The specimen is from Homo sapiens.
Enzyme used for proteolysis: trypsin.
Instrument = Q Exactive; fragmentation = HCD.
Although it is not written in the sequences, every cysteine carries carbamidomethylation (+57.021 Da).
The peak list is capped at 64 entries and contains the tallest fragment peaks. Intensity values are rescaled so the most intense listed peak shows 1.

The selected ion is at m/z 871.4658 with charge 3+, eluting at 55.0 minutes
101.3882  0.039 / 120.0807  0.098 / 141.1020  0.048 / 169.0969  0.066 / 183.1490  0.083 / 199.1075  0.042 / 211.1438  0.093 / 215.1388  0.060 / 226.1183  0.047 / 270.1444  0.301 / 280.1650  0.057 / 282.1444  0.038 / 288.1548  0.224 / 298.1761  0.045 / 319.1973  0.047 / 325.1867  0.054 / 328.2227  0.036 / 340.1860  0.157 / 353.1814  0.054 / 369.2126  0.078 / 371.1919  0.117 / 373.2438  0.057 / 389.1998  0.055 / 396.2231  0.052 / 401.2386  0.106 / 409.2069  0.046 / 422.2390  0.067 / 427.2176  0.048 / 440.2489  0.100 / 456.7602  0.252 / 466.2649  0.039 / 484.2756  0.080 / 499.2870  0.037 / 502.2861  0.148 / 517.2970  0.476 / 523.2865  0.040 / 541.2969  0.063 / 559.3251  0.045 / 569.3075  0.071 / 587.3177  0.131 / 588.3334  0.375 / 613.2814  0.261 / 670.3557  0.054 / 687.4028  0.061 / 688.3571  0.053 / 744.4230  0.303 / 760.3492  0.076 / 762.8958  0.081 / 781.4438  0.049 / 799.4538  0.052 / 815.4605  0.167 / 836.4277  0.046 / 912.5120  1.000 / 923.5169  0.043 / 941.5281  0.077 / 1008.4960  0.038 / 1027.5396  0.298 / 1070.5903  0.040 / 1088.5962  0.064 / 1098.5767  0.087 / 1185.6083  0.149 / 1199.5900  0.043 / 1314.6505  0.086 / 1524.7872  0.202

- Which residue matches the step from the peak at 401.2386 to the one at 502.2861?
  For a gap of 101.0475, the match is threonine (T), with residue mass 101.0477.

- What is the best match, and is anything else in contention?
  SSLITPTVAAFPLESADPAGVAPTTAK - secure

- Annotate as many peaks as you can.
  y10 912.51; y5 517.30; y6 588.33; y8 744.42; b3-H2O 270.14; y11 1027.54; int PLESAD 613.28; y10++ 456.76; b3 288.15; y16 1524.79; y9 815.46; int PLE 340.19; y13 1185.61; b5 502.29; int PTVAAF 587.32; int APTT 371.19; b4 401.24; int PTVAA 440.25; imm(F) 120.08; int PL 211.14; y12 1098.58; y14 1314.65; int PL-CO 183.15; y16++ 762.90; b5-H2O 484.28; int PTVA 369.21; b10 941.53; int PA 169.10; b11 1088.60; y7 687.40; int IT 215.14; a4 373.24; int PTV-H2O 280.17; int PAGV 325.19; b8 799.45; int PAGVA 396.22; b8-H2O 781.44; int PLES 427.22; int PA-CO 141.10; int PAG 226.12; y3 319.20; y17++ 836.43; int PTV 298.18; b10-H2O 923.52; int TP 199.11; b11-H2O 1070.59; y5-H2O 499.29; int LIT 328.22

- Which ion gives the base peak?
  You are looking at y10 at m/z 912.5120, which corresponds to the last 10 residues (PAGVAPTTAK), charge 1+.

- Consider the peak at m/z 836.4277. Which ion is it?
  That peak, m/z 836.4277, is y17++: the last 17 residues (FPLESADPAGVAPTTAK), charge 2+.

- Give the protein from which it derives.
  Nascent polypeptide-associated complex subunit alpha, muscle-specific form (NACA, E9PAV3), residues 638 to 664.

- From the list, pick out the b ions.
  b3, b4, b5, b8, b10 and b11.